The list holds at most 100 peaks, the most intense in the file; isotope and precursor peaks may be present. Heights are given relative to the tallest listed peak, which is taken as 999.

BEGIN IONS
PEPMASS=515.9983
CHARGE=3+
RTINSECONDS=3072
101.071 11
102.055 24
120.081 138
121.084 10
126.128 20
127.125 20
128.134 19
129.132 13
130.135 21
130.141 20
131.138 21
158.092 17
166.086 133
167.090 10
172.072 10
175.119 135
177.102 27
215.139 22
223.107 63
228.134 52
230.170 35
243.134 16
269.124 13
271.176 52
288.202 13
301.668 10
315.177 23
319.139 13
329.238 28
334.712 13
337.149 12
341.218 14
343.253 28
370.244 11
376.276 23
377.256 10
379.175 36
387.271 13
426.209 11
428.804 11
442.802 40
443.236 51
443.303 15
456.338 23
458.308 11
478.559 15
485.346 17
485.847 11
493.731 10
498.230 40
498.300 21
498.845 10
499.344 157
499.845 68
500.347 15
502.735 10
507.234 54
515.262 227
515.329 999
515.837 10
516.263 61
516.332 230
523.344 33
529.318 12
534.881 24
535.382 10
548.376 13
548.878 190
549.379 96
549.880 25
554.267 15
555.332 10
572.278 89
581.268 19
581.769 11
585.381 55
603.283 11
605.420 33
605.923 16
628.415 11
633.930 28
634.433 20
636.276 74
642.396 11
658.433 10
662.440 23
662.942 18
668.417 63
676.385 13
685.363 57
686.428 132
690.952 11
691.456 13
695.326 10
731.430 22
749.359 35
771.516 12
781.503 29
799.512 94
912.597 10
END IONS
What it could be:
  (+229.16)-SK(+229.16)PILVIGGGF - 0.99
Formula: C68[13C]8H126N14[15N]2O17
Matched intensity: 30%
Taxon: Oceanidesulfovibrio marinus
Observed mass: 1544.973 Da
Cleavage: one end was not made by the enzyme
Residues whose order the peaks leave open: S1-P3
Labelled peaks:
120.08 → imm(F)
121.08 → imm(F) isotope
126.13 → tag reporter
127.13 → tag reporter
128.13 → tag reporter
129.13 → tag reporter
130.14 → tag reporter
130.14 → tag reporter
131.14 → tag reporter
166.09 → y1
167.09 → y1 isotope
172.07 → int GGG
223.11 → y2
228.13 → int IGG
230.17 → whole tag
319.14 → y4-H2O
337.15 → y4
377.26 → b3-H2O++
442.80 → b4++
443.30 → b4++ isotope
499.34 → b5++
499.85 → b5++ isotope
500.35 → b5++ 2nd isotope
548.88 → b6++
549.38 → b6++ isotope
549.88 → b6++ 2nd isotope
605.42 → b7++
605.92 → b7++ isotope
633.93 → b8++
634.43 → b8++ isotope
662.44 → b9++
662.94 → b9++ isotope
690.95 → b10++
691.46 → b10++ isotope
771.52 → b3

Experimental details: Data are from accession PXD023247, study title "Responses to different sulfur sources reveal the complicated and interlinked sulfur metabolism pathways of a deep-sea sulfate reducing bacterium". Origin (species): Oceanidesulfovibrio marinus. Sample details: run type: fraction series; strain: CS1; material: cells. Cleaved with trypsin. Setup: Q Exactive Plus, HCD.